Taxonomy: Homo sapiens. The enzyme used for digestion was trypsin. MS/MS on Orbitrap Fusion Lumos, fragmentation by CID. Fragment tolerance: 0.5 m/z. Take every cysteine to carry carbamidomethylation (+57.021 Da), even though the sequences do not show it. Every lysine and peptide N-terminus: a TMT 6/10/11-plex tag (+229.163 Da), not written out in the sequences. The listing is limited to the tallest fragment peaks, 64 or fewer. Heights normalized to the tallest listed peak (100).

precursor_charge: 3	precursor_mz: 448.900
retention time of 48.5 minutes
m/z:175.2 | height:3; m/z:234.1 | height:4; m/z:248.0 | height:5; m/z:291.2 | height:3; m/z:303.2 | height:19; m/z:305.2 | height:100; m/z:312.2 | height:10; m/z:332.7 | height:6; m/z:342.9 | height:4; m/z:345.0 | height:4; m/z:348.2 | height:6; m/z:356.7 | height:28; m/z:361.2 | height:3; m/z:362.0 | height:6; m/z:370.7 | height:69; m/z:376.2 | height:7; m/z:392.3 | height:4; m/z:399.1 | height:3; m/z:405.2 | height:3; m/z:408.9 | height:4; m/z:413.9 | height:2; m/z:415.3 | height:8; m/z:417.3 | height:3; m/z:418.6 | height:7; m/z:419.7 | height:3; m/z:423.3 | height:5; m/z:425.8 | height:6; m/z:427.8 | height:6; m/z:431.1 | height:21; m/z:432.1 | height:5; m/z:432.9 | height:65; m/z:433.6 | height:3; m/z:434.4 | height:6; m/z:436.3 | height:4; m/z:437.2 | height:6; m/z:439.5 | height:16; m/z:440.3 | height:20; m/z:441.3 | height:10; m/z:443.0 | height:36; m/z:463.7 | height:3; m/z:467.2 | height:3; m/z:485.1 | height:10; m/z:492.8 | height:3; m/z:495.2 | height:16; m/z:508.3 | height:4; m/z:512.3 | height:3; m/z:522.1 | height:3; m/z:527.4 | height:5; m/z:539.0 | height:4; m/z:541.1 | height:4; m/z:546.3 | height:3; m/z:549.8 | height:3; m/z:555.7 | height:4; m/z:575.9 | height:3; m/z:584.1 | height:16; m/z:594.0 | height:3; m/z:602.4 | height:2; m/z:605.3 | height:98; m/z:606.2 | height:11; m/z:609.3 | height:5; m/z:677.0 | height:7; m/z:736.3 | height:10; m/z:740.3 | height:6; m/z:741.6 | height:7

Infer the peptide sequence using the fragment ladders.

The precursor m/z of 448.900 at charge 3+ translates to a neutral mass of 1343.678 Da.

Stepping through the y ions from the C-terminus, beginning from water plus a proton (19.018):
y1 175.2: +156.2 = R
y2 361.2: +186.0 = W
y3 508.3: +147.1 = F
y4 605.3: +97.0 = P
y5 736.3: +131.0 = M
The whole peptide (MH+) lies 608.4 above the last y ion, matching an open gap

b-ion ladder, read starting at the N-terminus, from a single proton (1.007):
b2 495.2: +494.2 = a gap, perhaps H + Q, after taking off the terminal +229.16
b3 609.3: +114.1 = N
b4 740.3: +131.0 = M

Partial sequence: [494.2]NMPFWR.

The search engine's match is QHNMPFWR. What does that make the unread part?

494.2: [TMT6plex]-QH, 494.280 by calculation
Its calculated mass is 1343.676 Da, and the precursor gives 1343.678.

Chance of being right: 99%
Fragment annotation:
b_3²⁺	305.2
y_4	605.3
b_4²⁺	370.7
precursor-H2O³⁺	443.0
y_4²⁺	303.2
b_2	495.2
y_4 isotope	606.2
y_5	736.3
b_4	740.3
b_3	609.3
y_3	508.3
y_2	361.2
y_1	175.2